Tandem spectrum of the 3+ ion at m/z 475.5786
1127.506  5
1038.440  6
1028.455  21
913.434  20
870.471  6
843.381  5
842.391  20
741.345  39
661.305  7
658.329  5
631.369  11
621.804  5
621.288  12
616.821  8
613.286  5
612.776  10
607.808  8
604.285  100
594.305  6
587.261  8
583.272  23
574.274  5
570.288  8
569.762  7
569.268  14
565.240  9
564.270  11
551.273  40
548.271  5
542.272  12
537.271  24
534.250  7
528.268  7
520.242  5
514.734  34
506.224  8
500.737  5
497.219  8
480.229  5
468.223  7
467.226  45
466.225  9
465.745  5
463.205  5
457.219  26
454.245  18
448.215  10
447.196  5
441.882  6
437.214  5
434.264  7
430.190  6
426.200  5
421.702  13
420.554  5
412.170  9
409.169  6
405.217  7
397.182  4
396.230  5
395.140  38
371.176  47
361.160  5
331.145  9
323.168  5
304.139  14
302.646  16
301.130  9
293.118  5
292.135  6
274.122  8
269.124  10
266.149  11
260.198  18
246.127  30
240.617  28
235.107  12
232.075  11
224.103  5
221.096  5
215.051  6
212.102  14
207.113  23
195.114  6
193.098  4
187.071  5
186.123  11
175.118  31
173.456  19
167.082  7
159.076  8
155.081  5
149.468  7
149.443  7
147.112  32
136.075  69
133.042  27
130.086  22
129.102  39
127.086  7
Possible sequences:
  EKM(diox)LHLEDHIK, favoured, 80%
Measured neutral mass: 1423.714 Da
Ion assignments: y1-H2O (129.102), y1-NH3 (130.086), y1 (147.112), y2 (260.198), b7-H2O²⁺ (448.215), b7²⁺ (457.219), b8-NH3²⁺ (506.224), b8²⁺ (514.734), b4 (534.250), b9-H2O²⁺ (574.274), b9²⁺ (583.272), b7 (913.434), b8 (1028.455)

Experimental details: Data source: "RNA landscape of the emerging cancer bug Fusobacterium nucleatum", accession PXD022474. The sample was taken from Fusobacterium nucleatum subsp. nucleatum ATCC 23726. Proteins were proteolysed with trypsin. For these measurements the instrument was Orbitrap Fusion and fragmentation was done by HCD.